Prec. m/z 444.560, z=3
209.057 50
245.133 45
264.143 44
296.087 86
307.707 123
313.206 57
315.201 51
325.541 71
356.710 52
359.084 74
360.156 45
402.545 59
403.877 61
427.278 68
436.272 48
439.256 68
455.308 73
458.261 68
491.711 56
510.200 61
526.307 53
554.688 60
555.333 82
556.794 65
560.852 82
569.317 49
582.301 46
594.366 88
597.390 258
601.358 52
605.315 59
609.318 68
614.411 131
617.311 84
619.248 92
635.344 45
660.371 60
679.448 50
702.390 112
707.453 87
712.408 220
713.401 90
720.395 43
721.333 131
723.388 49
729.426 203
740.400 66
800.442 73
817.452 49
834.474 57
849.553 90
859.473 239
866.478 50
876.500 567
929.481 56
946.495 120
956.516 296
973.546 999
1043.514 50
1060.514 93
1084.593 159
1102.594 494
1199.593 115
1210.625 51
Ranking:
#1 DNEPFDVALRR | 99%
Formula: C57H90N18O19; Neutral mass: 1330.658 Da
Peak assignments: y5 2+ = 307.707 | y2-H2O = 313.206 | y6-NH3 2+ = 356.710 | internal PFD = 360.156 | y3-NH3 = 427.278 | y5-NH3 = 597.390 | y5 = 614.411 | y6-NH3 = 712.408 | y6 = 729.426 | y7-NH3 = 859.473 | y7 = 876.500 | y8-NH3 = 956.516 | y8 = 973.546 | y9-H2O = 1084.593 | y9 = 1102.594 | y10-NH3 = 1199.593

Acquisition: The proteins were cleaved with trypsin. Instrument | timsTOF Pro.